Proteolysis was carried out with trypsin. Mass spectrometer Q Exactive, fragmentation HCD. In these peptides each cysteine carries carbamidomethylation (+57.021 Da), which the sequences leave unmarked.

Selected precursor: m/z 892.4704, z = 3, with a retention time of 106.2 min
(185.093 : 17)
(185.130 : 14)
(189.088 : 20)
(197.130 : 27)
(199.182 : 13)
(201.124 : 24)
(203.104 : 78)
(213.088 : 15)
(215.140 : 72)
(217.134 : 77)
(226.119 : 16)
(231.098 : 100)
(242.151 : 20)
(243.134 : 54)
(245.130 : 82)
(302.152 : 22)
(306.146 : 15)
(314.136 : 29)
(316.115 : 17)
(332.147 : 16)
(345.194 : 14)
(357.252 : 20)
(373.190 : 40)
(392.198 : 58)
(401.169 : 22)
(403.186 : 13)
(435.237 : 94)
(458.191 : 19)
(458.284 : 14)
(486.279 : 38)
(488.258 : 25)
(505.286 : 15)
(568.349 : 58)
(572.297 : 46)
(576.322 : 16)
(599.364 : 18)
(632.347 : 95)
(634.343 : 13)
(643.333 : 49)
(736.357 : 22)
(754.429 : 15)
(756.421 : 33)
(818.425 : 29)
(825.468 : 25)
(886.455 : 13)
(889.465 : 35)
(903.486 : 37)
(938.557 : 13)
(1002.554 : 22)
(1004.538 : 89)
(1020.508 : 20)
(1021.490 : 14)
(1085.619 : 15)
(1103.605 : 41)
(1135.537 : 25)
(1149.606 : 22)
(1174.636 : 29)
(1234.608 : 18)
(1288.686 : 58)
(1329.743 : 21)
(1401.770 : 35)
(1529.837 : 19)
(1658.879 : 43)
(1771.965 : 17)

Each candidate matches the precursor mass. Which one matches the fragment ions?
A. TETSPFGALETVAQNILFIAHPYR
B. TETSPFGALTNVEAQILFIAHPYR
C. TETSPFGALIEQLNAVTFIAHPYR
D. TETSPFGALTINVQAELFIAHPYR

C

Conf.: very high, 99%
Annotated peaks: 185.09 [int(SP)]; 185.13 [int(AL)]; 189.09 [int(TS)]; 201.12 [int(VT)]; 203.10 [a2]; 213.09 [b2-H2O]; 215.14 [int(IE-CO)]; 217.13 [int(PF-CO)]; 231.10 [b2]; 242.15 [int(QL)]; 243.13 [int(IE)]; 245.13 [int(PF)]; 302.15 [int(PFG)]; 314.14 [b3-H2O]; 332.15 [b3]; 373.19 [int(PFGA)]; 401.17 [b4-H2O]; 435.24 [y3]; 572.30 [y4]; 643.33 [y5]; 756.42 [y6]; 903.49 [y7]; 1004.54 [y8]; 1103.61 [y9]; 1174.64 [y10]; 1288.69 [y11]; 1401.77 [y12]; 1529.84 [y13]; 1658.88 [y14]; 1771.97 [y15]